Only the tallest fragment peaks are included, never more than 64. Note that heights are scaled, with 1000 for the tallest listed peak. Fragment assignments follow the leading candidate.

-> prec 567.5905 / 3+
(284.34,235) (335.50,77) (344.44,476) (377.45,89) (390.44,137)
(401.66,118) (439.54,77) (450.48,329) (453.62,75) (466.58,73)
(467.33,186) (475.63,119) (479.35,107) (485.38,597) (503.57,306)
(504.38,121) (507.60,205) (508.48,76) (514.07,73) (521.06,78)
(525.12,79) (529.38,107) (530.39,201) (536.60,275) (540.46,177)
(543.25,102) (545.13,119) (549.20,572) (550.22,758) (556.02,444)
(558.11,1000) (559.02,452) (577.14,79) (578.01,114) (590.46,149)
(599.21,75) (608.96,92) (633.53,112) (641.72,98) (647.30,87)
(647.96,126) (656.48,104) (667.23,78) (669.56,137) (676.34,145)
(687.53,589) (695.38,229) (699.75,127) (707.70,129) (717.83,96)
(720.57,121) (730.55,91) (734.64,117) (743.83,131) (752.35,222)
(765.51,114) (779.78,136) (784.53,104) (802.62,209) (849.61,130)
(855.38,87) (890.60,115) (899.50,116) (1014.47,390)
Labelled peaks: [(390.44, "y3"), (503.57, "y4"), (590.46, "y5"), (687.53, "y6"), (344.44, "y6++"), (802.62, "y7"), (475.63, "y8++"), (695.38, "b6"), (752.35, "b7"), (899.50, "b8"), (450.48, "b8++"), (1014.47, "b9"), (656.48, "b12++"), (720.57, "b13++"), (669.56, "y6-H2O"), (466.58, "y8-H2O++"), (530.39, "b5-H2O"), (504.38, "y4 13C")]
Best candidate: SPESFFGM[Oxidation]DPSLQSR
Conf.: firm, 99%
Also possible: -
Modifications: oxidation on M8; Calculated monoisotopic mass: 1699.7512 Da; Precursor error: -0.9 ppm; Intensity explained: 32%; Bond coverage: 8 of 14; Neutral mass: 1699.750 Da; Order not shown by the fragments: S1-F6, S14-R15

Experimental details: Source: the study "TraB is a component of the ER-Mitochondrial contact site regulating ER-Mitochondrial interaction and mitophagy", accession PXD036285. Taxon: Arabidopsis thaliana. Sample conditions: material: cell suspension culture; strain: PSB-D. Digestion: trypsin. Recorded on LTQ Orbitrap Velos. Fragment tolerance: 0.5 m/z.